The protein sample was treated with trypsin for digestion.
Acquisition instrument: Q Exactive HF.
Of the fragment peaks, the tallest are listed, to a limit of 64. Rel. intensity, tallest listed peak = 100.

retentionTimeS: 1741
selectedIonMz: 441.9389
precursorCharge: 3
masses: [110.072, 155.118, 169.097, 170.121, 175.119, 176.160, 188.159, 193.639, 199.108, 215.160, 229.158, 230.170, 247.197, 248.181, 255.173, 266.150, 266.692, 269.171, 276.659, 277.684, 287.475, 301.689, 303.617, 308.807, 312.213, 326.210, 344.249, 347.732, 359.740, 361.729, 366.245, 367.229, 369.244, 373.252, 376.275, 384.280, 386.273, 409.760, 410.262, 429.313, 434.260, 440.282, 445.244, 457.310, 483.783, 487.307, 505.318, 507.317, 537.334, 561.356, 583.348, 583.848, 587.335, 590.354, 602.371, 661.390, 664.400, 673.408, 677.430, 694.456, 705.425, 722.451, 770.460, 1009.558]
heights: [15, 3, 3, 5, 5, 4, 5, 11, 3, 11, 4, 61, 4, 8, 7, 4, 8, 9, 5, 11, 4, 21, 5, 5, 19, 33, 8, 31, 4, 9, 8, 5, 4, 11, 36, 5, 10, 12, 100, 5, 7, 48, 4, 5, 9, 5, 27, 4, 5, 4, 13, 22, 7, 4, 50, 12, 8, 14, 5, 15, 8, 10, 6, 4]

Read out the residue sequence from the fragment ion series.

The precursor ion (m/z 441.9389, charge 3+) has a neutral mass of 1322.795 Da.

We read the y series from the C-terminus, starting from water plus a proton (19.018):
y1 376.275: +357.257 = K(+229.16)
y2 505.318: +129.043 = E
y3 602.371: +97.053 = P
y4 673.408: +71.037 = A
y5 770.460: +97.052 = P
Between the last y ion and the whole peptide (MH+): 553.34 = a gap of unknown composition

b series, N-terminal end first, starting from the mass of a proton (1.007):
b1 386.273: +385.266 = R with the terminal +229.16
b2 457.310: +71.037 = A
b? 722.451: +265.141 = a gap of unknown composition
Beyond the last b ion, up to the whole peptide (MH+, less water): 583.34 = a gap of unknown composition

Given the precursor mass, the b ion at 457.310 and the y ion at 770.460 break bonds that are 97.04 apart: P

Matched to (tmt)-RAPPAPEK(tmt), 1322.808 Da calc.

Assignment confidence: confident
Annotated peaks: 169.097: internal AP, 193.639: b1++, 229.158: b2++, 230.170: intact tag, 266.150: internal APP, 269.171: b3-NH3++, 277.684: b3++, 301.689: y3++, 326.210: b4++, 361.729: b5++, 376.275: y1, 386.273: b1, 429.313: a2, 434.260: y6++, 440.282: b2-NH3, 457.310: b2, 487.307: y2-H2O, 505.318: y2, 537.334: b3-NH3, 602.371: y3, 673.408: y4, 694.456: a5, 705.425: b5-NH3, 722.451: b5, 770.460: y5